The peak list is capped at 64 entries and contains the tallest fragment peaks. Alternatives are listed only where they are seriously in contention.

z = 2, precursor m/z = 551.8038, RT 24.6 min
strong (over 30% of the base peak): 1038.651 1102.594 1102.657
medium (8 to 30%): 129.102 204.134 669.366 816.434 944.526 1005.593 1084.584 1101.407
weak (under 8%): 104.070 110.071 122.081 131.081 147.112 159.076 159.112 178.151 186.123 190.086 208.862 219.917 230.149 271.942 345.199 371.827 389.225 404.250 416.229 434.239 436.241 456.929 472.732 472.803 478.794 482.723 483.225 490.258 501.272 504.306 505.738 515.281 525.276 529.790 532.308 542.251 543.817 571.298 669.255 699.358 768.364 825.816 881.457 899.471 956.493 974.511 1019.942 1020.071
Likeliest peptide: GTKFHQSIGK
Confidence: near certain
Formula: C49H79N15O14
Monoisotopic mass: 1101.5931 Da
Precursor mass error: -0.0 ppm
Bonds covered: 7 of 9
From protein: Set1/Ash2 histone methyltransferase complex subunit ASH2 (ASH2L, Q9UBL3)
Residues: 465-474
Species: Homo sapiens
Precursor neutral mass: 1101.593 Da
Residues the ladder does not order: G1-T2, S7-I8
Fragment annotation:
| m/z | ion |
|---|---|
| 1102.594 | precursor |
| 944.526 | y8 |
| 816.434 | y7 |
| 129.102 | y1-18 |
| 669.366 | y6 |
| 204.134 | y2 |
| 532.308 | y5 |
| 899.471 | b8 |
| 147.112 | y1 |
| 434.239 | b4 |
| 956.493 | b9 |
| 404.250 | y4 |
| 186.123 | y2-18 |
| 416.229 | b4-18 |
| 881.457 | b8-18 |
| 699.358 | b6 |
| 571.298 | b5 |
| 110.071 | imm H |
| 131.081 | a2 |
| 515.281 | y5-17 |
| 159.076 | b2 |

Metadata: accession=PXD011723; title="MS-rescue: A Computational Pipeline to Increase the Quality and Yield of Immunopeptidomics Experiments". The sample is from Homo sapiens. Sample details: strain: Jurkat; material: cells; health: T-cell acute lymphoblastic leukemia; treatment: lysis with sodium deoxycholate; dose: 0.25% (w/v); extract: HLA class I immunoprecipitation (W6/32); fraction: pooled odd fractions. The peptides went into the measurement without being digested by a protease. The instrument was Orbitrap Fusion Lumos.